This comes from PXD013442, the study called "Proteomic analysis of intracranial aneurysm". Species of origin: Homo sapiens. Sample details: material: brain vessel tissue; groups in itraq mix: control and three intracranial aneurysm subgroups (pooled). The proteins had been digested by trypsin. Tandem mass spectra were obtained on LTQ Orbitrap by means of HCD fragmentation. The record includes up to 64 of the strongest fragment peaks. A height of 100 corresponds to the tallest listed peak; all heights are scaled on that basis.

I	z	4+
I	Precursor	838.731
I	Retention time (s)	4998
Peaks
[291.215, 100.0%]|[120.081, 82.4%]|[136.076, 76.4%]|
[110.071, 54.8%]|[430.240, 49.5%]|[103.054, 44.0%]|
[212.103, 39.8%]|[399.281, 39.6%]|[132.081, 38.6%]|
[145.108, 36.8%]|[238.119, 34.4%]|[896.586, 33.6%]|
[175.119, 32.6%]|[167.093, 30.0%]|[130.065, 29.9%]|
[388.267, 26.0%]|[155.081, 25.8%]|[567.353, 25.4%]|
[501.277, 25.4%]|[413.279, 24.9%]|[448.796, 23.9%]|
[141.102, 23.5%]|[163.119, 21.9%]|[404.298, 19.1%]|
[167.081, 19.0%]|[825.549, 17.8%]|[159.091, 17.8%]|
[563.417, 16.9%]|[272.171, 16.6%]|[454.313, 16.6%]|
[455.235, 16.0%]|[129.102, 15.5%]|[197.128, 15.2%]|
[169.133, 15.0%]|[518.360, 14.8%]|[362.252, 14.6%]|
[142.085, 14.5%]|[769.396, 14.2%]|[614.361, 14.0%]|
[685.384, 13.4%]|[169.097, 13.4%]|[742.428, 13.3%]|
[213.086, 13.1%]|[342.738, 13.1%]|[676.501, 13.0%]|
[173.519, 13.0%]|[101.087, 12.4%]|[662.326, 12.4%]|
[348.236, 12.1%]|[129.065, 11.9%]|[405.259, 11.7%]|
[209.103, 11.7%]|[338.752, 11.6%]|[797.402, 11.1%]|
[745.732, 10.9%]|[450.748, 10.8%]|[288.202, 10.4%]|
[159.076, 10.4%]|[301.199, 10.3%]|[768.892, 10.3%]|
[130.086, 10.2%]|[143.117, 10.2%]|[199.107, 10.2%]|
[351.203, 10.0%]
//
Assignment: [iTRAQ4plex]-TK[iTRAQ4plex]PPLAPGTILYEAELSQFSEDIK[iTRAQ4plex]K[iTRAQ4plex] (prob. 90%)
Backbone bonds with an ion: 7 of 24; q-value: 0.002; Organism: Homo sapiens; Precursor neutral mass: 3350.895 Da
Interpreted peaks: 120.081 Imm-F, 136.076 Imm-Y, 145.108 intact tag, 291.215 y1, 338.752 y3^2, 413.279 b5^2, 448.796 b6^2, 518.360 b2, 563.417 y2, 567.353 b9-18^2, 676.501 y3, 685.384 y9^2, 825.549 b5, 896.586 b6